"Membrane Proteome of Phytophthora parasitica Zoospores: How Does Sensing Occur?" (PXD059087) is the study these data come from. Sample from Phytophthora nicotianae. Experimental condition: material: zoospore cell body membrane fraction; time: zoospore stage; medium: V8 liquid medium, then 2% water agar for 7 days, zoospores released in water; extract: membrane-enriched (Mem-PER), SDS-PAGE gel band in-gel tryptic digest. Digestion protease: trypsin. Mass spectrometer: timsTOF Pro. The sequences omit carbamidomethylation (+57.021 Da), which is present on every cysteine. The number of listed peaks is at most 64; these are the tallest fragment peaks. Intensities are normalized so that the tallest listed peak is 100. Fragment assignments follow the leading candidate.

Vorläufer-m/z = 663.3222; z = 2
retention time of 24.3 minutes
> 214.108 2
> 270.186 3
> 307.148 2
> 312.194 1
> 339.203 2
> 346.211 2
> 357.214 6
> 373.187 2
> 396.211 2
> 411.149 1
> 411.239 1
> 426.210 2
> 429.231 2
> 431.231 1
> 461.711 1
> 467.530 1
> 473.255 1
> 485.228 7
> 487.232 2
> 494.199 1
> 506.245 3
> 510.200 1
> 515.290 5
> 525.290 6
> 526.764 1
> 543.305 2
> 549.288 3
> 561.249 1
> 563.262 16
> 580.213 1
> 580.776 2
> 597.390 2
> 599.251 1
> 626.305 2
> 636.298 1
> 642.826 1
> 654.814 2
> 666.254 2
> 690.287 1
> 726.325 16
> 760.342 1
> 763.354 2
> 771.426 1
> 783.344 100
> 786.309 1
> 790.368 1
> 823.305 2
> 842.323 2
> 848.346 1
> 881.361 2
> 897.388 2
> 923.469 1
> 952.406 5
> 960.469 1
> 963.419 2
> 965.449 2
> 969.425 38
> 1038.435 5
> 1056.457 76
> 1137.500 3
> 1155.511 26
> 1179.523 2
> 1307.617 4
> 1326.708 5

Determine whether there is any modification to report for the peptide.
No, none to report.

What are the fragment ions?
346.211: y3
506.245: y4
563.262: y5
726.325: y6
783.344: y7
969.425: y8
1056.457: y9
1155.511: y10
270.186: b3
357.214: b4
1179.523: b11
952.406: y8-NH3
1038.435: y9-H2O
1137.500: y10-H2O
626.305: y11-NH3++
339.203: b4-H2O
525.290: b5-H2O
654.814: precursor-NH3++
373.187: internal VSW

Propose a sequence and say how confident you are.
GIVSWGYGCAQK, probability 99%

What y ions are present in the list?
y3, y4, y5, y6, y7, y8, y9 and y10.